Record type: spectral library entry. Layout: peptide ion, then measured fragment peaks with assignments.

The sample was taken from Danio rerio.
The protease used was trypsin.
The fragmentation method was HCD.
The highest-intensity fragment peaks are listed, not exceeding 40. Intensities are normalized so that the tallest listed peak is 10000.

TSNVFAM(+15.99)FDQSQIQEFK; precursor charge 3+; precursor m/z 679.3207
<peaks>
1269.615   4270 (y10+)
1122.548   3760 (y9+)
1007.518   3338 (y8+)
990.492   4719 (y8-NH3+)
879.463   8717 (y7+)
792.430   4123 (y6+)
775.403   3096 (y6-NH3+)
701.457   2183
673.660   1921
664.367   7062 (y5+)
628.246   2765
620.305   4120 (b6+)
551.285   6243 (y4+)
534.256   4594 (y4-NH3+)
423.225   2770 (y3+)
410.139   2790 (int M(+15.99)FD)
405.213   3950 (y3-H2O+)
402.200   5370 (b4+)
374.204   4866 (a4+)
366.149   2999 (int FAM(+15.99))
303.131   5825 (b3+)
294.182   6126 (y2+)
285.121   2701 (b3-H2O+)
263.104   3122 (int FD)
258.109   2569 (int QE)
244.094   2109 (int DQ)
242.151   2665 (int QI)
227.229   5677
227.213   2636
219.081   3145 (int AM(+15.99))
216.098   4306 (int QS)
214.120   2914 (int NV)
204.135   2184
202.083   3092 (int SN)
198.088   2472 (int QS-H2O)
189.088   5098 (b2+)
187.144   10000
186.124   5638 (int NV-CO)
175.119   2793
161.093   5772 (a2+)
</peaks>
Reliability: near certain

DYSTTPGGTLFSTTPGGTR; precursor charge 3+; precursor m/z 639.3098
<peaks>
1251.634   636 (y13+)
1036.546   1064 (y10+)
923.461   5402 (y9+)
888.440   557
776.392   5999 (y8+)
740.369   1610
689.360   2895 (y7+)
675.352   939 (y14++ M+1)
674.847   832 (y14++)
665.842   589 (y14-H2O++)
656.836   817
595.285   746
588.311   2276 (y6+)
573.304   654 (int PGGTLF)
550.215   1448 (b5-H2O+)
532.205   731
487.264   9878 (y5+)
470.235   989 (y5-NH3+)
449.167   905 (b4-H2O+)
431.157   920
426.236   1087 (int PGGTL)
423.236   3375
408.224   1092
398.241   685
390.211   1174 (y4+)
366.130   911 (b3+)
348.120   1037 (b3-H2O+)
313.151   1561 (int TPGG)
295.141   2274
294.182   691
279.098   3250 (b2+)
272.125   1037
251.103   10000 (a2+)
244.136   2311 (y5++)
227.222   2702
212.104   1203 (int PGG)
185.093   1302
175.119   1501 (y1+)
171.077   792
155.082   641 (int PG)
</peaks>
Reliability: near certain